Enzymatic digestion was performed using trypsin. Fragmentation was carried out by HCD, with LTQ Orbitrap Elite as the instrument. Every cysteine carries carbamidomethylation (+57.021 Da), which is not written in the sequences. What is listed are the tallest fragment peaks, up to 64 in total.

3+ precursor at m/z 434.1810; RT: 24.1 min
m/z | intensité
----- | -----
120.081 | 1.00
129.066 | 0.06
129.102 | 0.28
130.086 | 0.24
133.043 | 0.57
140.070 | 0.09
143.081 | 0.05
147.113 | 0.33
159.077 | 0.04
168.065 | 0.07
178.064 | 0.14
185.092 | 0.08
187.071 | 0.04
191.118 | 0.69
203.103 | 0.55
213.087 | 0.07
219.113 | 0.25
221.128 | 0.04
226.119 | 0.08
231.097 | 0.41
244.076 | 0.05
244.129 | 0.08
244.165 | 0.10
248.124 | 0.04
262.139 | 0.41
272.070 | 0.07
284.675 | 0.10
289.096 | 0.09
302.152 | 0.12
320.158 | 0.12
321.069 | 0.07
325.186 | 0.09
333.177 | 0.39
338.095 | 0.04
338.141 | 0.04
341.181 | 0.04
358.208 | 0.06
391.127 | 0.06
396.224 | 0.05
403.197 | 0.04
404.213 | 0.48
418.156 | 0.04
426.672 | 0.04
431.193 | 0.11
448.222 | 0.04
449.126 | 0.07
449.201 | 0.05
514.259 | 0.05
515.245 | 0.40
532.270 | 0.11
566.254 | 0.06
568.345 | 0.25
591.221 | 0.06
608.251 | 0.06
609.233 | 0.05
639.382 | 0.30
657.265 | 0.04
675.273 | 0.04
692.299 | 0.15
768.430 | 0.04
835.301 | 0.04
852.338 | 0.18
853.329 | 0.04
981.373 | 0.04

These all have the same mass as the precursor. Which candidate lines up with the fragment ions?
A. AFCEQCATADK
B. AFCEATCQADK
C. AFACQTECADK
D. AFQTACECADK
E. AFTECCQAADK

AFTECCQAADK, choice E. b and y ions matched in the spectrum: 4 for A, 4 for B, 4 for C, 6 for D and 13 for E.

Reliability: 99%
Assignments: 147.113 (y1 +K), 262.139 (y2 +D), 333.177 (y3 +A), 404.213 (y4 +A), 532.270 (y5 +Q), 692.299 (y6 +C), 852.338 (y7 +C), 426.672 (y7²⁺), 981.373 (y8 +E), 219.113 (b2 +AF), 320.158 (b3 +T), 449.201 (b4 +E), 609.233 (b5 +C), 129.102 (y1-H2O), 130.086 (y1-NH3), 244.129 (y2-H2O), 514.259 (y5-H2O), 515.245 (y5-NH3), 675.273 (y6-NH3), 338.141 (y6-NH3²⁺), 835.301 (y7-NH3), 418.156 (y7-NH3²⁺), 302.152 (b3-H2O), 431.193 (b4-H2O), 591.221 (b5-H2O), 191.118 (a2), 143.081 (internal AA), 159.077 (internal AD-CO), 187.071 (internal AD), 203.103 (internal TE-CO), 213.087 (internal TE-H2O), 231.097 (internal TE), 289.096 (internal CQ), 321.069 (internal CC), 391.127 (internal TEC), 449.126 (internal CCQ), 120.081 (immonium F), 133.043 (immonium C(cam))